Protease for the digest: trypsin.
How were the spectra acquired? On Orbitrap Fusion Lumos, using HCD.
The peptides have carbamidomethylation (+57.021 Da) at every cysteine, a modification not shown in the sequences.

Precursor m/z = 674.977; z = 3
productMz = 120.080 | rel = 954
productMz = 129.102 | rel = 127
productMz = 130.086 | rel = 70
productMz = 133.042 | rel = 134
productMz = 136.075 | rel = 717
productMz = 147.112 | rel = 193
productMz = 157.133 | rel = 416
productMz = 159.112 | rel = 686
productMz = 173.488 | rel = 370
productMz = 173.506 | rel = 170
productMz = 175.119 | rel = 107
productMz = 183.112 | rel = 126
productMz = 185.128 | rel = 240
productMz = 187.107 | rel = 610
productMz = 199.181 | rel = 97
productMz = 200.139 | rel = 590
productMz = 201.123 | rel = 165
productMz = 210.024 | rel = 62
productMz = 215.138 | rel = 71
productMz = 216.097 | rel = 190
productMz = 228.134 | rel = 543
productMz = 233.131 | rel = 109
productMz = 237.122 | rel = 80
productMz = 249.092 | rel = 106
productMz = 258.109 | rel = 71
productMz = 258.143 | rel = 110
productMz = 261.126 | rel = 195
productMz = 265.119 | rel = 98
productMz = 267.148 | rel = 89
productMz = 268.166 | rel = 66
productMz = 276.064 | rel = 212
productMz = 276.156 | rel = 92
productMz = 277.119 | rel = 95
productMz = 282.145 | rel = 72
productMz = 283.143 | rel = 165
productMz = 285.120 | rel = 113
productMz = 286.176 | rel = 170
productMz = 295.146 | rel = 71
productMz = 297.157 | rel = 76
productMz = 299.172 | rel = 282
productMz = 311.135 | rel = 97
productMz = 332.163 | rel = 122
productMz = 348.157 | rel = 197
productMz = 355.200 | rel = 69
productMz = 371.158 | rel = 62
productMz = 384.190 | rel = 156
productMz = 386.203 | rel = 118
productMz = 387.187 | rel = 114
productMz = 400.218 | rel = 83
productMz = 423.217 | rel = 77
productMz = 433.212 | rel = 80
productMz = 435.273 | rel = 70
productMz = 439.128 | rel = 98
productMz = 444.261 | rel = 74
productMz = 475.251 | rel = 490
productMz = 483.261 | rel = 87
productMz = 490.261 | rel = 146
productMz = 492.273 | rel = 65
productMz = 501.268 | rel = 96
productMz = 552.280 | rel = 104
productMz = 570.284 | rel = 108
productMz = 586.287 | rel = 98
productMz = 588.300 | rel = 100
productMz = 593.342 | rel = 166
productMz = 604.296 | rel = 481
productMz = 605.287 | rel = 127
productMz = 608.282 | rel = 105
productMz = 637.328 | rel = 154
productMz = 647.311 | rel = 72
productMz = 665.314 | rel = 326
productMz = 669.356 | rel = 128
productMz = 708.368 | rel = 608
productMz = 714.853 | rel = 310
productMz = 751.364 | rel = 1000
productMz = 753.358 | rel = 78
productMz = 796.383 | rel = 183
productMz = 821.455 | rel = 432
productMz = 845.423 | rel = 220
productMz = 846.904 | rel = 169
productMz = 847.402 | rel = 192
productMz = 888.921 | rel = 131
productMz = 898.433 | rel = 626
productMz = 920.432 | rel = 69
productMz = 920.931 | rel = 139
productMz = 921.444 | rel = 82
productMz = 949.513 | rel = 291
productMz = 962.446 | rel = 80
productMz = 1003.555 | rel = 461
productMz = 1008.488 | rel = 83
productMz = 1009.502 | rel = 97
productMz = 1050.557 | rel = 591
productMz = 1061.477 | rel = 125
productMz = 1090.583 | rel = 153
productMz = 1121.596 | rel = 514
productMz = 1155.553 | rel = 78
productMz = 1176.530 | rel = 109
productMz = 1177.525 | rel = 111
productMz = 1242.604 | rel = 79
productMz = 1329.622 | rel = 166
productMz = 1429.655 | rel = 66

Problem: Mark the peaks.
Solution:
mz,ion
147.112,y1 +K
276.156,y2 +E
475.251,y4 +AQ
604.296,y5 +E
751.364,y6 +F
898.433,y7 +F
1176.530,y9 +DY
187.107,b2 +SV
286.176,b3 +V
501.268,b5 +SQ
588.300,b6 +S
847.402,b8 +VC
129.102,y1-H2O
130.086,y1-NH3
258.143,y2-H2O
386.203,y3-H2O
387.187,y3-NH3
586.287,y5-H2O
268.166,b3-H2O
355.200,b4-H2O
483.261,b5-H2O
570.284,b6-H2O
669.356,b7-H2O
159.112,a2
348.157,internal FEA
439.128,internal CDY
120.080,immonium F
133.042,immonium C(cam)
136.075,immonium Y
1177.525,y9 isotope

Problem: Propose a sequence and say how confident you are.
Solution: SVVSQSVCDYFFEAQEK
Est. probability: 0.99
Another precursor seems to contribute: NLATQLDSAFIR (2+), giving y1 175.119, b2 228.134, b3 299.172, b4 400.218, y3 435.273, y5 593.342, y6 708.368, y7 821.455, y8 949.513, y9 1050.557, y10 1121.596